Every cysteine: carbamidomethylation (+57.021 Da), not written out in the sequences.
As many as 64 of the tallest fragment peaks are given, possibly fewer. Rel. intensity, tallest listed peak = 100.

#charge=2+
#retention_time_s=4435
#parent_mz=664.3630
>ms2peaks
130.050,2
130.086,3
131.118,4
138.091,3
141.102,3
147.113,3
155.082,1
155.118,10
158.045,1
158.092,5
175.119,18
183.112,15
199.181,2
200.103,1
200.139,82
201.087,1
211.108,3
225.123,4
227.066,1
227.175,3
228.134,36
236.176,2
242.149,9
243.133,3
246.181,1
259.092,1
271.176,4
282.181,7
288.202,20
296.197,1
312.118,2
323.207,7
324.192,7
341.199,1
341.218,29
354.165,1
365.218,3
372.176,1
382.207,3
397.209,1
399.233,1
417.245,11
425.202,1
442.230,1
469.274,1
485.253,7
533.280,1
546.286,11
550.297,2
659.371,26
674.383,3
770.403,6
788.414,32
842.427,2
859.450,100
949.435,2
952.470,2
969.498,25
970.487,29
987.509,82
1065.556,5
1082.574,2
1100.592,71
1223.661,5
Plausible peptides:
* NLLQAEIEELR (confidence 0.50)
* NLLQAELEELR (confidence 0.50)
I/L variants: identical fragment masses.
Observed mass: 1326.711 Da
Annotated peaks (top candidate): y1 (175.119) | y2 (288.202) | y3 (417.245) | y4 (546.286) | y5 (659.371) | y6 (788.414) | y7 (859.450) | y8 (987.509) | y9 (1100.592) | b2 (228.134) | b3 (341.218) | b4 (469.274) | y1-NH3 (158.092) | y2-NH3 (271.176) | y3-H2O (399.233) | y6-H2O (770.403) | y7-NH3 (842.427) | y8-H2O (969.498) | y8-NH3 (970.487) | y8-H2O²⁺ (485.253) | y9-H2O (1082.574) | b2-NH3 (211.108) | b3-H2O (323.207) | b3-NH3 (324.192) | a2 (200.139) | int(LL-CO) (199.181) | int(QA) (200.103) | int(AE) (201.087) | int(EI-H2O) (225.123) | int(LL) (227.175) | int(LQ) (242.149) | int(EI) (243.133) | int(EE) (259.092) | int(EIE-H2O) (354.165) | int(EIE) (372.176) | int(LQAE) (442.230)

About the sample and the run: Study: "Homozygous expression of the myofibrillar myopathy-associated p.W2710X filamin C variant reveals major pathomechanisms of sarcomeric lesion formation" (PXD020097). The biological material was derived from Mus musculus. Sample details: material: soleus muscle fiber sarcoplasm, laser-microdissected; extract: tryptic digest. The protease here was trypsin. Run on Q Exactive.